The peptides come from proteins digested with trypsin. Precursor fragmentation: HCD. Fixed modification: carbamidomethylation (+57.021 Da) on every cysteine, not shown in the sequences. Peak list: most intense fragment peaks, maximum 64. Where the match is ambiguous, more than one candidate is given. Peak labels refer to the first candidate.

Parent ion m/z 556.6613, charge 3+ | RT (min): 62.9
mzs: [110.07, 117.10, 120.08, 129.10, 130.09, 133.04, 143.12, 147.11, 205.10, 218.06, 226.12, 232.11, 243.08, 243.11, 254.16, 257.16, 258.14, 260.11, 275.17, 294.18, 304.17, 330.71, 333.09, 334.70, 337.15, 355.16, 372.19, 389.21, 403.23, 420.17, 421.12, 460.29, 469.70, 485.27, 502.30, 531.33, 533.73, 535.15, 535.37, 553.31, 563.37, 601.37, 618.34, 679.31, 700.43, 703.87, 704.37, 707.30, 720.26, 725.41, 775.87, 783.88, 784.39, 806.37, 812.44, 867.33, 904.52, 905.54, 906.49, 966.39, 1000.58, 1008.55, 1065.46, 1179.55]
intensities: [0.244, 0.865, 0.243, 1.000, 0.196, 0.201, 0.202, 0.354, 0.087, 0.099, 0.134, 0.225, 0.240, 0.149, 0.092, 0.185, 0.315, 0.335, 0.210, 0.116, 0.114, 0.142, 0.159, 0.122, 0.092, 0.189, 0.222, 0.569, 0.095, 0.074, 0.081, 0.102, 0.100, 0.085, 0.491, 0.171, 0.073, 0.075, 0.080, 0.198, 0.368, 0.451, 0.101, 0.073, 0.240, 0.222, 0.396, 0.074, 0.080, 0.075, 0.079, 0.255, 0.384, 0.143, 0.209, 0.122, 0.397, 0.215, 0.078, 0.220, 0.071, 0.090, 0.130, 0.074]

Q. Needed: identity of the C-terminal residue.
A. R, that is, arginine.

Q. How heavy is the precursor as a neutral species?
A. 1666.962 Da, found by subtracting 1.00728 from the m/z and multiplying the difference by 3.

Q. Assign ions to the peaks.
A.
460.29 → y4
531.33 → y5 +A
334.70 → y6++ +H
725.41 → y7 +G
812.44 → y8 +S
1008.55 → y10 +PV
553.31 → y11++ +P
254.16 → b2 +PR
563.37 → b5 +PLV
330.71 → b6++ +P
1000.58 → b10
257.16 → y5-H2O++
535.37 → a5
110.07 → imm H

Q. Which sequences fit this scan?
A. PRPLVPPVSGHATIAR
Confidence in the match: 99%

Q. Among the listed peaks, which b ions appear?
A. b2, b5, b6 and b10.

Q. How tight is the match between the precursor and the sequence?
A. -0.6 ppm, based on a calculated m/z of 556.6616.

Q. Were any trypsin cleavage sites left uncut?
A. It has none.